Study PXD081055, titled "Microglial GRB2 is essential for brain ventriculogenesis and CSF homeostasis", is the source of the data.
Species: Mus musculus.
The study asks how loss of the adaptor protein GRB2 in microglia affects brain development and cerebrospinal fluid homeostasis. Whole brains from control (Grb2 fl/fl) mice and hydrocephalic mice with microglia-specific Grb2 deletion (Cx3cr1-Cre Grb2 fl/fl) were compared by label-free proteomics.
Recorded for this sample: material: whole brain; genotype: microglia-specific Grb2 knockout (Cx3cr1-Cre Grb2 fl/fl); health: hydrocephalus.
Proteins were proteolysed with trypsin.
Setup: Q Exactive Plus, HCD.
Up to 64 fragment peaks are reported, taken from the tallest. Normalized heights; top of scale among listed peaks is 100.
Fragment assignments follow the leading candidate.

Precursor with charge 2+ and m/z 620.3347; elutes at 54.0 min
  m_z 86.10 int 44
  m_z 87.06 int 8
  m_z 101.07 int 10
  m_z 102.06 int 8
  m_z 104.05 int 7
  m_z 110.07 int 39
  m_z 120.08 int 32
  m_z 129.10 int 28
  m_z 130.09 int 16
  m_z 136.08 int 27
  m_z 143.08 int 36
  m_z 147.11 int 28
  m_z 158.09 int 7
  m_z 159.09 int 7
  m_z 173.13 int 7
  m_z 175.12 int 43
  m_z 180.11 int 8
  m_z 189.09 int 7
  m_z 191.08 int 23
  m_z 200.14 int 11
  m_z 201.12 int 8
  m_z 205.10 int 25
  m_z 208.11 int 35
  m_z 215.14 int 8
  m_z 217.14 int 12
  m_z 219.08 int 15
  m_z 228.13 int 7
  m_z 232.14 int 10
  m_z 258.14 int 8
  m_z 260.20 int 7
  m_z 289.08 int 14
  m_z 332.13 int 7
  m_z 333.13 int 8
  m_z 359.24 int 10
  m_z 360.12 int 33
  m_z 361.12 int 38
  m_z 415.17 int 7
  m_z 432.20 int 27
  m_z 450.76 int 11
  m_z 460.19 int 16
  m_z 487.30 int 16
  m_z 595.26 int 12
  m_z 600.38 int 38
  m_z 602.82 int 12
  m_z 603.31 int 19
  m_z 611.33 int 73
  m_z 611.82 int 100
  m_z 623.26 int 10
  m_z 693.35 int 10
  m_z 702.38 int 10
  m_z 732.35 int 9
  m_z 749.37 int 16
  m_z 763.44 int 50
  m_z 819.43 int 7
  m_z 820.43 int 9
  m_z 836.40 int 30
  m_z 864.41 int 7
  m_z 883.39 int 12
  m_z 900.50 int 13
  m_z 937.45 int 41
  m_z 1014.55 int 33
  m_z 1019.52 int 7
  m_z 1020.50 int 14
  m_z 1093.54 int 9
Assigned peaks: y(1) +R (175.12), y(3) +AL (359.24), y(4) +Q (487.30), y(5) +L (600.38), y(6) +Y (763.44), y(7) +H (900.50), y(7)++ (450.76), y(8) +N (1014.55), y(1)-NH3 (158.09), b(2)-H2O (208.11), b(4)-NH3 (460.19), b(5)-NH3 (623.26), b(7)-NH3 (864.41), a(1) (101.07), precursor-H2O++ (611.33), precursor-NH3++ (611.82), internal NHY (415.17), immonium L/I (86.10), immonium N (87.06), immonium H (110.07), immonium Y (136.08)
Candidate sequences:
#1 QPNHYLQALR 99%
Chemical formula: C55H86N18O15
Precursor mass error: +2.3 ppm
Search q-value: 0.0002
Protein's organism: Mus musculus
Order taken from the database: Q1-P2, A8-L9
Further peaks fit a co-eluting peptide: FGVTSGSSELEK, 2+, precursor 620.81. Ions: y(1) (147.11), b(2) (205.10), y(7) (749.37), y(8) (836.40), y(9) (937.45), y(11) (1093.54)